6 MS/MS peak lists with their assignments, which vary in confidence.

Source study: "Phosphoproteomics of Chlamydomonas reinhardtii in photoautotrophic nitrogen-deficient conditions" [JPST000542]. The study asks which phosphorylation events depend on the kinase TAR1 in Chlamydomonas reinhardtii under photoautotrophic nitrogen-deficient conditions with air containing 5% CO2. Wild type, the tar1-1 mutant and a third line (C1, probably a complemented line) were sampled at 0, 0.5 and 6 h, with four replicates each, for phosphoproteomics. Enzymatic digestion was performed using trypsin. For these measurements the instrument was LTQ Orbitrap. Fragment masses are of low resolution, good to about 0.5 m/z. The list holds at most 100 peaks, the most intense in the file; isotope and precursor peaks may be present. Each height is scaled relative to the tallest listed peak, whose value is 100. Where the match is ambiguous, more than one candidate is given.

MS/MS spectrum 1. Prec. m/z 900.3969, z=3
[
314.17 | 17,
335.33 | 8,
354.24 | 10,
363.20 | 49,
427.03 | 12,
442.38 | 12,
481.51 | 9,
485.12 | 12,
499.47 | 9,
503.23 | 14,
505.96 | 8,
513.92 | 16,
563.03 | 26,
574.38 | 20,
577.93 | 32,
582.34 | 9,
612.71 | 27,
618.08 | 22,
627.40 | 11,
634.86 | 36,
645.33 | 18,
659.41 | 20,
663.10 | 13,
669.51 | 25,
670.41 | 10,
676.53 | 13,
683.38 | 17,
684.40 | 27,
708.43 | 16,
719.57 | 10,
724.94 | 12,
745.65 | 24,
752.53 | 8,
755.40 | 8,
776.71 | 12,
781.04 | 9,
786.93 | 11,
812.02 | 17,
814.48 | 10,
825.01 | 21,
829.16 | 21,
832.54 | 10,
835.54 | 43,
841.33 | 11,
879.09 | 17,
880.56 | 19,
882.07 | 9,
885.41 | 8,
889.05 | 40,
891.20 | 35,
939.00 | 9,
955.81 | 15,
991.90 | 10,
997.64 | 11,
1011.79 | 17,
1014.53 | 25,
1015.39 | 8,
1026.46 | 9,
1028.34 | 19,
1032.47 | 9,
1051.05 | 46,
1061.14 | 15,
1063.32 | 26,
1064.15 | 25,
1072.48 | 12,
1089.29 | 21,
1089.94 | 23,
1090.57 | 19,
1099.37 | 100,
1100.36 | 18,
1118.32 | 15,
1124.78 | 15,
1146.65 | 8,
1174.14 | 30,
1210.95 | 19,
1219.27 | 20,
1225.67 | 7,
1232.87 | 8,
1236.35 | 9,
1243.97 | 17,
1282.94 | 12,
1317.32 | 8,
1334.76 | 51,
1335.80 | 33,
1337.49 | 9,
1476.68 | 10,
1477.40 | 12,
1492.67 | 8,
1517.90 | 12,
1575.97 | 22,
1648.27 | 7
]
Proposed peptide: RVRS[Phospho]EDEGDGAITSGDAEEAAPASTK
Conf.: near certain
Modifications: phosphorylation on S4; Elemental formula: C104H172N33O49P; Precursor neutral mass: 2698.169 Da
Peak labels: 1099.37: b21^2 | 1334.76: y14 | 363.20: b6-H3PO4^2 | 1335.80: y14 isotope | 577.93: b11-H3PO4^2 | 563.03: b9^2 | 1014.53: b20-H3PO4^2 | 1575.97: y17 | 574.38: y6 | 1028.34: b19^2 | 645.33: y7 | 683.38: b12^2 | 513.92: b9-H3PO4^2 | 708.43: b5 | 1061.14: y22^2 | 1124.78: b9 | 814.48: b16-H3PO4^2 | 481.51: b4-H3PO4 | 939.00: y20^2 | 1146.65: y12 | 885.41: y9-H2O | 335.33: y3

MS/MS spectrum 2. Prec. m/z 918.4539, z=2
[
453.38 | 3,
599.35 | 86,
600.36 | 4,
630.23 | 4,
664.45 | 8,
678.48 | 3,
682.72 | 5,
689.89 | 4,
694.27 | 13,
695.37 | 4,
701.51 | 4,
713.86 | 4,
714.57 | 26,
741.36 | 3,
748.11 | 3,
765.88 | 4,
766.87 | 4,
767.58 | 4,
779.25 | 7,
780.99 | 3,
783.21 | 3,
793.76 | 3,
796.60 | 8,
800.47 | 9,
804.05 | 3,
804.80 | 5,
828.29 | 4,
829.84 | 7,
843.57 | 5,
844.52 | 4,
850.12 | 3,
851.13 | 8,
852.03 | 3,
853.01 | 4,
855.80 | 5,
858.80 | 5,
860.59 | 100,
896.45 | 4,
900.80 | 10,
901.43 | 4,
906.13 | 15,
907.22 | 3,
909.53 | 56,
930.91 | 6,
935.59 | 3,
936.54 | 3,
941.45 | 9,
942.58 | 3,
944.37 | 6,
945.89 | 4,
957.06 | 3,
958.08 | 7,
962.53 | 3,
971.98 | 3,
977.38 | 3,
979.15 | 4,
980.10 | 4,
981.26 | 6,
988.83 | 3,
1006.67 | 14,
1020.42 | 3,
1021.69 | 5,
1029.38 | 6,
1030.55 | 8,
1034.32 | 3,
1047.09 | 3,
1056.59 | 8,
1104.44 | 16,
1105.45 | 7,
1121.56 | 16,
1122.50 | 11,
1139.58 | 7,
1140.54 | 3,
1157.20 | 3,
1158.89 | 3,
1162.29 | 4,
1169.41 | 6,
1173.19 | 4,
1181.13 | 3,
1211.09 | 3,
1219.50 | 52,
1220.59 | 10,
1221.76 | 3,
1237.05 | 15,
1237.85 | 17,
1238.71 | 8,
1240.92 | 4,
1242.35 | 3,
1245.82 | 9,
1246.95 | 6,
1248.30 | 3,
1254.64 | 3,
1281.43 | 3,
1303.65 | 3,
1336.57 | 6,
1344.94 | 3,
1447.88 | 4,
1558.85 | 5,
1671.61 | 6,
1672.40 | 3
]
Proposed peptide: EKLES[Phospho]LDQVDPELLK
Conf.: near certain
Modifications: phosphorylation on S5; Elemental formula: C77H131N18O31P; Precursor neutral mass: 1834.893 Da
Peak labels: 599.35: y5 | 909.53: precursor-H2O^2 | 1219.50: b10-H2O | 714.57: y6 | 1104.44: b9-H2O | 941.45: y8 | 1056.59: y9 | 1139.58: b10-H3PO4 | 1336.57: y11 | 600.36: y5 isotope | 942.58: y8 isotope | 1140.54: b10-H3PO4 isotope

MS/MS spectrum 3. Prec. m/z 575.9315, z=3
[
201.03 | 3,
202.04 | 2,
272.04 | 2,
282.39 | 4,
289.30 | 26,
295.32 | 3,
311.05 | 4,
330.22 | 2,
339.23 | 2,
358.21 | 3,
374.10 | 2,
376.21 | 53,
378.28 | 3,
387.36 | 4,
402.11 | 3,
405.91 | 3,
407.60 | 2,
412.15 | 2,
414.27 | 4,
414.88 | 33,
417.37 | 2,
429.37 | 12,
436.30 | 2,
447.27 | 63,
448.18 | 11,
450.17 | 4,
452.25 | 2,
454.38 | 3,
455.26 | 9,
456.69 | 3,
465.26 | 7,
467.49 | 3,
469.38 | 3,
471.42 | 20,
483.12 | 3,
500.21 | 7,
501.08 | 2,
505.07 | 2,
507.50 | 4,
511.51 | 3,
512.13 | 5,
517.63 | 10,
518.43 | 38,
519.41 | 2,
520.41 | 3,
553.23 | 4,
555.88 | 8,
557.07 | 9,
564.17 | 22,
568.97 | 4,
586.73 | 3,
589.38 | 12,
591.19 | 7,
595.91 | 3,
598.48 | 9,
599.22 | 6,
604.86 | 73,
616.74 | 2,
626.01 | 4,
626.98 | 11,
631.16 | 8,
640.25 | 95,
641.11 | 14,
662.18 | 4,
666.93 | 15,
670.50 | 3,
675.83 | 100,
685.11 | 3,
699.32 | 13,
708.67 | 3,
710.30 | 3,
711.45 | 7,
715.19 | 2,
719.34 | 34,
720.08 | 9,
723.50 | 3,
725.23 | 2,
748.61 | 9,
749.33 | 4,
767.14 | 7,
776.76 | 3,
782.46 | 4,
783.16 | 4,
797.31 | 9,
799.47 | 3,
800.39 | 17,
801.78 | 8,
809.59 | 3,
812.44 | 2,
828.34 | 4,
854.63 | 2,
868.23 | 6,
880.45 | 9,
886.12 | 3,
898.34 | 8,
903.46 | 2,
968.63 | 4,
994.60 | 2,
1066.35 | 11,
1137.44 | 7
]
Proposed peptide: S[Phospho]SGGSIDLTPAAAAASNR
Conf.: toss-up
Could also be: SS[Phospho]GGSIDLTPAAAAASNR (long shot); SSGGS[Phospho]IDLTPAAAAASNR (long shot)
Positional isomers that this scan does not fully resolve.
Precursor neutral mass: 1724.773 Da
Peak labels, assuming the first: 675.83: b15^2 | 640.25: b14^2 | 604.86: b13^2 | 447.27: y4 | 376.21: y3 | 518.43: y5 | 719.34: b16^2 | 414.88: y9^2 | 289.30: y2 | 800.39: b9-H3PO4 | 666.93: b15-H2O^2 | 699.32: b8-H3PO4 | 589.38: y6 | 448.18: y4 isotope | 1066.35: b11 | 626.98: b15-H3PO4^2 or y13-H2O^2 | 797.31: b8 | 880.45: b9-H2O | 898.34: b9 | 465.26: y10^2 | 1137.44: b12 | 519.41: y5 isotope

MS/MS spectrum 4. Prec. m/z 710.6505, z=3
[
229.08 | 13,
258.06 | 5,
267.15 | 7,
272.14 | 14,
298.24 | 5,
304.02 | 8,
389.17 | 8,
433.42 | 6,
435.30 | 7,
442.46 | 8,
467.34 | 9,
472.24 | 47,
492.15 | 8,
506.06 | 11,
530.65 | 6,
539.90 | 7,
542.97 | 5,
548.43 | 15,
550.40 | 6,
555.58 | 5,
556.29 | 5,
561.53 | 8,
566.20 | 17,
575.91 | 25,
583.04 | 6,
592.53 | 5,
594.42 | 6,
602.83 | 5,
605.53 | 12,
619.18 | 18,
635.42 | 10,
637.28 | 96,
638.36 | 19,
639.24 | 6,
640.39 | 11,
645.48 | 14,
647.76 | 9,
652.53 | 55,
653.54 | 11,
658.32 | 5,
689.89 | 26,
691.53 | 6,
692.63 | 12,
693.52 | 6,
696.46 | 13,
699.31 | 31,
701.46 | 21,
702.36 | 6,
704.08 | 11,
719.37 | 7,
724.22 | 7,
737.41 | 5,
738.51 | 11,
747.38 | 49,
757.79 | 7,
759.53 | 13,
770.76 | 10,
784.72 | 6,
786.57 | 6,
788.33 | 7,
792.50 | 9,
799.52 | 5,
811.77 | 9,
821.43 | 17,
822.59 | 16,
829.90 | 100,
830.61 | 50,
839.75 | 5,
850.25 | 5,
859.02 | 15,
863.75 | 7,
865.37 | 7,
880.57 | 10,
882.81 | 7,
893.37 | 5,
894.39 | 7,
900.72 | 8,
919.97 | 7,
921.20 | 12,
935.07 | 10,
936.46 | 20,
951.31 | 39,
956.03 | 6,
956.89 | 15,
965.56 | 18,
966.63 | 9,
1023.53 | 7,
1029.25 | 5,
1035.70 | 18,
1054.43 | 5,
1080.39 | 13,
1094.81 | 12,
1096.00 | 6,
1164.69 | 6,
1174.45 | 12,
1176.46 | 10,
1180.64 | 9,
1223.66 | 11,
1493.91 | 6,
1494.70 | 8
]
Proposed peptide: AEAAEPAGPAAVEEEAPTS[Phospho]PR
Conf.: very likely
Could also be: AEAAEPAGPAAVEEEAPT[Phospho]SPR (long shot)
Positional isomers that this scan does not fully resolve.
Modifications: phosphorylation on S19; Elemental formula: C86H137N24O37P; Precursor neutral mass: 2128.930 Da
Peak labels, assuming the first: 829.90: y16^2 | 637.28: y5 | 747.38: b16^2 | 472.24: b5 | 936.46: b11 | 638.36: y5 isotope | 965.56: y19^2 | 548.43: y9^2 | 272.14: y2 or b3 | 738.51: b16-H2O^2 | 640.39: b7 | 1176.46: y10-H2O | 647.76: b14^2 | 865.37: b10 | 894.39: y17^2 | 433.42: b10^2 | 1164.69: b13

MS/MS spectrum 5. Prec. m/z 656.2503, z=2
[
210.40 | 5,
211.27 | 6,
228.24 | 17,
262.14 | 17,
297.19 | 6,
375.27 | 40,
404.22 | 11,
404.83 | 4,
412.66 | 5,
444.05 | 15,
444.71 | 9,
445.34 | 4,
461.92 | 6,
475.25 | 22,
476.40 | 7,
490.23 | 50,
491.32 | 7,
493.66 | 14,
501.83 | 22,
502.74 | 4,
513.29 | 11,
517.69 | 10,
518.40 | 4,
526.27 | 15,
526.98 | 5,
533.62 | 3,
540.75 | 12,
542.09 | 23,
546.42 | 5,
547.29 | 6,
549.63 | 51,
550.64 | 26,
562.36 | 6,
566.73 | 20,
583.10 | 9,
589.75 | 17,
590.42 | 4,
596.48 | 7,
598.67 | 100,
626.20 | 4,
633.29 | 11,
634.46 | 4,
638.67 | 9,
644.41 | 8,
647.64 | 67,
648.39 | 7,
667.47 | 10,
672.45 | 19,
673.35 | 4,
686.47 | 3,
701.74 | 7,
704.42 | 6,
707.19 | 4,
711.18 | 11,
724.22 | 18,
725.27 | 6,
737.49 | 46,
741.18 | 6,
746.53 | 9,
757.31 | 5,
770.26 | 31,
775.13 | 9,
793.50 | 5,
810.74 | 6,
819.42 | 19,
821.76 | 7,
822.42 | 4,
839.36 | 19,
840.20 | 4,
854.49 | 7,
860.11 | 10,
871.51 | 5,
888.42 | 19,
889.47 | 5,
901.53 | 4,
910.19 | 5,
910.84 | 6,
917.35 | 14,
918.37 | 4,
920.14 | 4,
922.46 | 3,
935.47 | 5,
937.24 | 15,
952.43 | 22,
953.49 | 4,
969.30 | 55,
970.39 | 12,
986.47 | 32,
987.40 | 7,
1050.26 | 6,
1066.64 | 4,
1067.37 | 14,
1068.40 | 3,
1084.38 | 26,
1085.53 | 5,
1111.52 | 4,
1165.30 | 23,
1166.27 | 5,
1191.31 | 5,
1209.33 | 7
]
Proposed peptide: LNS[Phospho]M[Oxidation]S[Phospho]LDLDK
Conf.: near certain
Modifications: phosphorylation on S3, oxidation on M4 and phosphorylation on S5; Elemental formula: C47H84N12O25P2S; Precursor neutral mass: 1310.486 Da
Peak labels: 647.64: precursor-H2O^2 | 490.23: y4 | 375.27: y3 | 986.47: y8-H3PO4 | 770.26: y6 | 1084.38: y8 | 542.09: b4 | 1165.30: b9 | 952.43: b8-H3PO4 | 819.42: y7-H3PO4 | 839.36: b7-H3PO4 | 672.45: y6-H3PO4 | 724.22: b6-H3PO4 | 228.24: b2 | 262.14: y2 | 444.05: b4-H3PO4 | 937.24: b7 | 493.66: y8-H3PO4^2 | 917.35: y7 | 1067.37: b9-H3PO4 or y8-NH3 | 987.40: y8-H3PO4 isotope | 491.32: y4 isotope | 297.19: b3-H3PO4 | 725.27: b6-H3PO4 isotope | 1050.26: b8 | 1085.53: y8 isotope | 1166.27: b9 isotope | 953.49: b8-H3PO4 isotope | 822.42: b6 | 918.37: y7 isotope | 673.35: y6-H3PO4 isotope | 840.20: b7-H3PO4 isotope

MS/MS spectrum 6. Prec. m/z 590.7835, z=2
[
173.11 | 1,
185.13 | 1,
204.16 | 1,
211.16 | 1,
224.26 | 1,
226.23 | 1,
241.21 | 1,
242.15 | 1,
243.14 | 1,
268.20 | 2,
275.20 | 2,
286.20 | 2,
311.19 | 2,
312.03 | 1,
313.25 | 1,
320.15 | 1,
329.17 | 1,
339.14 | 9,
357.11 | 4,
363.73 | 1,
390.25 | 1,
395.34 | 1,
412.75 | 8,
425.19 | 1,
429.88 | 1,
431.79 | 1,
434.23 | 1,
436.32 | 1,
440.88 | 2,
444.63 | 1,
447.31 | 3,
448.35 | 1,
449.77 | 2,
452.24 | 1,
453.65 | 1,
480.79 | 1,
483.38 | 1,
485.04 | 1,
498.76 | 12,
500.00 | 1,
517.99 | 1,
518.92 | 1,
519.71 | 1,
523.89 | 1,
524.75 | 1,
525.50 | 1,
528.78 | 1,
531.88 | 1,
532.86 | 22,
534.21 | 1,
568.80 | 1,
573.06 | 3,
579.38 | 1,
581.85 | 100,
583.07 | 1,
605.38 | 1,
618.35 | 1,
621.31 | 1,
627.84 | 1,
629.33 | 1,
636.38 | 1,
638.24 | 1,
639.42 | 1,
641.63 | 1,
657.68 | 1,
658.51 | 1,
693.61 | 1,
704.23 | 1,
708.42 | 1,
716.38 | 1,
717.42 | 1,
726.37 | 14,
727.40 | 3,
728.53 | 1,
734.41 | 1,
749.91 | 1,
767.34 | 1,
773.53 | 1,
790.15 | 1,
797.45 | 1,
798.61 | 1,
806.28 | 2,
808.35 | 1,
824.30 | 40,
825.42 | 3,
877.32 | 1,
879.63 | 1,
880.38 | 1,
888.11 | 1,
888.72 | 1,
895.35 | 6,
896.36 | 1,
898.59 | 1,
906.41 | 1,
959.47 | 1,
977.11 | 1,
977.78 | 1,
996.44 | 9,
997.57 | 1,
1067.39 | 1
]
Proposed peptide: LATAPS[Phospho]LGDAGK
Conf.: near certain
Modifications: phosphorylation on S6; Elemental formula: C47H82N13O20P; Precursor neutral mass: 1179.552 Da
Peak labels: 581.85: precursor-H2O^2 | 824.30: y8 | 726.37: y8-H3PO4 | 498.76: y10^2 | 996.44: y10 | 339.14: b4-H2O | 412.75: y8^2 | 895.35: y9 | 357.11: b4 | 447.31: y5 | 825.42: y8 isotope | 268.20: b3-H2O | 449.77: y10-H3PO4^2 | 275.20: y3 | 997.57: y10 isotope | 896.36: y9 isotope | 448.35: y5 isotope